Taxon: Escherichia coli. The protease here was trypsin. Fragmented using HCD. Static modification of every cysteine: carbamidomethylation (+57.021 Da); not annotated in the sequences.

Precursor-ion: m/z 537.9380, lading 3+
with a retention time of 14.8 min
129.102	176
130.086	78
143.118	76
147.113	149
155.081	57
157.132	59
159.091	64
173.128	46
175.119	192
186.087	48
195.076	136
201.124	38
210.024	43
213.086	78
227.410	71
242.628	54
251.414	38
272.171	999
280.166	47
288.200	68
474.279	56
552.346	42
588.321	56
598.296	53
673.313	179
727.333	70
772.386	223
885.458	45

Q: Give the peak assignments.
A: 175.12 (y1); 272.17 (y2); 242.63 (y4++); 598.30 (y5); 727.33 (y6); 673.31 (b6); 772.39 (b7); 885.46 (b8); 213.09 (int. PD)

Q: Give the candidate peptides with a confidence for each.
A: KAQTDEVLENPDPR
How sure: high, 99%
Also possible: n/a

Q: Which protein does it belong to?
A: N5-carboxyaminoimidazole ribonucleotide mutase (purE, P0AG19), residues 153 to 166.

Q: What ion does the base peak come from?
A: The ion at m/z 272.171 is y2, corresponding to the last 2 residues (PR), charge 1+.

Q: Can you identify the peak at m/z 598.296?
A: That peak, m/z 598.296, is y5: the last 5 residues (NPDPR), charge 1+.

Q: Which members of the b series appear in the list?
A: b6, b7 and b8.